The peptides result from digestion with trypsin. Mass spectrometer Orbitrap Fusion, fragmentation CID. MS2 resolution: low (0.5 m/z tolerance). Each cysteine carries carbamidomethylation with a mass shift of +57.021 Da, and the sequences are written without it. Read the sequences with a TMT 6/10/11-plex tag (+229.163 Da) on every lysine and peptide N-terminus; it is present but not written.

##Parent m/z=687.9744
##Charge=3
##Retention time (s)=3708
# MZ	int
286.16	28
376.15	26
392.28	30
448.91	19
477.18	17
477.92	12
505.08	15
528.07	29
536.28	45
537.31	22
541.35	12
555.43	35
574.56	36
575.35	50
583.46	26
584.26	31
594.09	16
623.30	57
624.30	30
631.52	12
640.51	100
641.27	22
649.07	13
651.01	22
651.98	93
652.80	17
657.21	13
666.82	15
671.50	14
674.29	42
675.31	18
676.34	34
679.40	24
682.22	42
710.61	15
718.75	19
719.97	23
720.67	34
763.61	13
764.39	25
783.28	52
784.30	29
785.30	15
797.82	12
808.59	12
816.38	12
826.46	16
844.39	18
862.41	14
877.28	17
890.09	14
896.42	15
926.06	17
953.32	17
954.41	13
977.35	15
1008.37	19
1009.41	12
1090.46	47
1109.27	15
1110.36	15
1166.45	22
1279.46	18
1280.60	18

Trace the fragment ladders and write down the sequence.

Since the precursor at m/z 687.9744 has charge 3+, its neutral mass is 2060.901 Da.

Stepping through the y ions from the C-terminus, beginning from water plus a proton (19.018):
y1 376.15: +357.13 = K(+229.16)
y2 536.28: +160.13 = C(+57.02)
y3 623.30: +87.02 = S
y4 783.28: +159.98 = C(+57.02)
y5 896.42: +113.14 = L/I
y6 953.32: +56.90 = G
Final y -> MH+: 1108.59 = a stretch of undetermined residues

b series, N-terminal residue first, counted from a proton (1.007):
b? 877.28: +876.27 = a stretch of undetermined residues
b? 1008.37: +131.09 = M
b? 1109.27: +100.90 = T
b? 1166.45: +57.18 = G
b? 1279.46: +113.01 = L/I

Putting the steps together: [876.27 Da]MTGLCSCK. This is not a full sequence. L stands for leucine or isoleucine, which have the same mass.

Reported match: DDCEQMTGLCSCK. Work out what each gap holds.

[TMT6plex]-DDC[Carbamidomethyl]EQ weighs 876.349, for the gap of 876.27.
Total: 2060.904 Da calculated, 2060.901 Da from the precursor.

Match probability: 99%
Peak labels:
640.51	b9^2
623.30	y3
783.28	y4
536.28	y2
682.22	prec-H2O^3
574.56	b8-H2O^2
555.43	b7^2
720.67	b10^2
392.28	y4^2
624.30	y3 13C
528.07	y7^2
784.30	y4 13C
376.15	y1
1166.45	b8
1008.37	b6
448.91	y5^2
1280.60	b9 13C
1279.46	b9
877.28	b5
953.32	y6
477.18	y6^2
1109.27	b7
896.42	y5
763.61	b11^2
954.41	y6 13C
657.21	y9^2
1009.41	b6 13C